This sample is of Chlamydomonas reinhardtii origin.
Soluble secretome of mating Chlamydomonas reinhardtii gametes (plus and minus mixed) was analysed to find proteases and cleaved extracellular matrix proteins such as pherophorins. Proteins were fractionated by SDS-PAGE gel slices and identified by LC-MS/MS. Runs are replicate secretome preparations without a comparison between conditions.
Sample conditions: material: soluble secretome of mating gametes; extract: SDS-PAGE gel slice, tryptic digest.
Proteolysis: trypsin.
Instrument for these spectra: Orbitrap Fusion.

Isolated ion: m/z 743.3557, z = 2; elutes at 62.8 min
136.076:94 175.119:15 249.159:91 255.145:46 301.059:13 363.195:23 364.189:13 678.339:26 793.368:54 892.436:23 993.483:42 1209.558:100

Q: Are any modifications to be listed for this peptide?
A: No, none.

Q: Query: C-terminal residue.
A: R (arginine).

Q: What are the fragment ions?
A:
y1: 175.119
y3: 363.195
y6: 678.339
y7: 793.368
y8: 892.436
y9: 993.483
y11: 1209.558
b3: 364.189
a2: 249.159
Imm-Y: 136.076

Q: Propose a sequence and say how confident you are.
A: {"IYSETVDSIDTSR": 0.99}

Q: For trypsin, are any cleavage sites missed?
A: None present.